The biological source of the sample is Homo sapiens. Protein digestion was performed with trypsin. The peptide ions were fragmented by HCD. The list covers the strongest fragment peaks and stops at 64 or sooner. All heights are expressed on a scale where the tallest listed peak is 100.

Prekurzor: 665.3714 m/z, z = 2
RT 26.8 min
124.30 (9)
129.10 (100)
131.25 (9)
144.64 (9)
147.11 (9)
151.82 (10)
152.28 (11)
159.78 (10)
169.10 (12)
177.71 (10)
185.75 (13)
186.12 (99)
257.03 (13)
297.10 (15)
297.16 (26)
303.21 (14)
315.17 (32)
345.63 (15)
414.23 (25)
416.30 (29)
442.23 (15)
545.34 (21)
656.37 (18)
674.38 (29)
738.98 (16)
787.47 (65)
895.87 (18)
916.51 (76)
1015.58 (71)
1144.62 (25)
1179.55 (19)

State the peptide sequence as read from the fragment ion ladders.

A neutral mass of 1328.728 Da follows from the precursor at m/z 665.3714 with charge 2+.

Take water plus a proton (19.018) as the start and read the y series from the C-terminus:
y1 147.11: +128.09 = K
y2 303.21: +156.10 = R
y3 416.30: +113.09 = L/I
y4 545.34: +129.04 = E
y5 674.38: +129.04 = E
y6 787.47: +113.09 = L/I
y7 916.51: +129.04 = E
y8 1015.58: +99.07 = V
y9 1144.62: +129.04 = E
Last y -> MH+ (whole peptide): 185.12 = a gap that may be G + K (this step gives no order)

The b series is read from the N-terminus and starts from a proton (1.007):
b2 186.12: +185.11 = a gap that may be G + K (this step gives no order)
b3 315.17: +129.05 = E
b4 414.23: +99.06 = V
b6 656.37: +242.14 = a gap that may be E + L/I, or K + N (this step gives no order)

Partial sequence: <gap 185.11>EVELEELRK. Each L may be isoleucine.

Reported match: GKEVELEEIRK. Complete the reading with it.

The gap of 185.11 is GK, calculated 185.116.
Calculated mass 1328.730 Da; observed 1328.728 Da.

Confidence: 99%
Annotation: y1 147.11, y2 303.21, y3 416.30, y4 545.34, y5 674.38, y6 787.47, y7 916.51, y8 1015.58, y9 1144.62, b2 186.12, b3 315.17, b4 414.23, b6 656.37, y1-H2O 129.10, b2-NH3 169.10, b3-H2O 297.16